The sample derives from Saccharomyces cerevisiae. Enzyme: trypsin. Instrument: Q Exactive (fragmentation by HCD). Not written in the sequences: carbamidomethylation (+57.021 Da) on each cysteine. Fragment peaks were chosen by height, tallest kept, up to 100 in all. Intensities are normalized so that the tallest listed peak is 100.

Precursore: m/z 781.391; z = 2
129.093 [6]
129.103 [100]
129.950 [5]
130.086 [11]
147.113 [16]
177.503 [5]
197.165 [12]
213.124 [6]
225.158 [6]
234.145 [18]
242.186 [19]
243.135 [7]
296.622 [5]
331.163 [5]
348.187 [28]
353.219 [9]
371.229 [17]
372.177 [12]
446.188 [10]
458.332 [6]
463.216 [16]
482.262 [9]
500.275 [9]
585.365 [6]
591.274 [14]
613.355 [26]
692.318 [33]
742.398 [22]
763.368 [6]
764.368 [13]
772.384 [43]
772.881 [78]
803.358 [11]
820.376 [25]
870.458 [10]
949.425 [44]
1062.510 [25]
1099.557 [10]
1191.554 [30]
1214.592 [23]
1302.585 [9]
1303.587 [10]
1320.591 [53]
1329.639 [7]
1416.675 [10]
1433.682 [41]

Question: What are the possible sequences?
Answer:
* KLEELEQTQDNSK - confident, 99%

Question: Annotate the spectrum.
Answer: y1-H2O 129.103 | y1-NH3 130.086 | y1 147.113 | b2-NH3 225.158 | y2 234.145 | b2 242.186 | LE internal 243.135 | y3-NH3 331.163 | y3 348.187 | b3-H2O 353.219 | b3 371.229 | LEE internal 372.177 | y4-NH3 446.188 | y4 463.216 | b4-H2O 482.262 | b4 500.275 | a5 585.365 | y5 591.274 | b5 613.355 | y6 692.318 | b6 742.398 | p-H2O^2 772.384 | p-NH3^2 772.881 | y7-NH3 803.358 | y7 820.376 | b7 870.458 | y8 949.425 | y9 1062.510 | b9 1099.557 | y10 1191.554 | b10 1214.592 | y11-H2O 1302.585 | y11-H2O iso1 1303.587 | y11 1320.591 | y12 1433.682

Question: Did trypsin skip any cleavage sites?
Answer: The sequence shows 1: after K1.